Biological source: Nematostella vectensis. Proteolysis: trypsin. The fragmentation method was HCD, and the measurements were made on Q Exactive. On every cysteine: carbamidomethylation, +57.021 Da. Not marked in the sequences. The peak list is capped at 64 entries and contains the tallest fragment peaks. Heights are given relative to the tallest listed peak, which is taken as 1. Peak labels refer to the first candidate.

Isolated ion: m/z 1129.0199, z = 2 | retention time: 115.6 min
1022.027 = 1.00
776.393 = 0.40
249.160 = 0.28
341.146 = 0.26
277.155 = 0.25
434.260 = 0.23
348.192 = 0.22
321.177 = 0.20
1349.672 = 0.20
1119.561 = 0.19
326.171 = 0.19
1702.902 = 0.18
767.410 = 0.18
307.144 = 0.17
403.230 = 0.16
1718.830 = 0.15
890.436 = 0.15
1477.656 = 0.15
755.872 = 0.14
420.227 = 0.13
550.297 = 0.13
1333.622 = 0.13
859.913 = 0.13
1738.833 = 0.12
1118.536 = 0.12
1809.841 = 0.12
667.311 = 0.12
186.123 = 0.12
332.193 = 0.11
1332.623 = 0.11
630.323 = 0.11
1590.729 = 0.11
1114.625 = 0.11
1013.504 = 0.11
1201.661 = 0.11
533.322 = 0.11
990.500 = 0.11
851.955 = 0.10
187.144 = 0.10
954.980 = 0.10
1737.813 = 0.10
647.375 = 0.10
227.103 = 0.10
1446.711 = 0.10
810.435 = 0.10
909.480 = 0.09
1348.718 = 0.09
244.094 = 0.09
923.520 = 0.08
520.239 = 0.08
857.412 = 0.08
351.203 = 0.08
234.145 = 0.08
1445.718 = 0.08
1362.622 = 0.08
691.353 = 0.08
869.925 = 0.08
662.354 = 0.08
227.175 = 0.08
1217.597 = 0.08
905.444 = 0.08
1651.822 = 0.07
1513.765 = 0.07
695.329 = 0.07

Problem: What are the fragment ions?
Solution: 332.19 (y3) | 403.23 (y4) | 550.30 (y5) | 776.39 (y7) | 890.44 (y8) | 1118.54 (y10) | 1362.62 (y12) | 1477.66 (y13) | 1590.73 (y14) | 1737.81 (y15) | 277.16 (b2) | 520.24 (b4) | 667.31 (b5) | 249.16 (a2) | 341.15 (int. NPE) | 630.32 (int. PEFAGK)

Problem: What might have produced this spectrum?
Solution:
  YIQDFLDDEDINPEFAGKQ (prob. 0.99)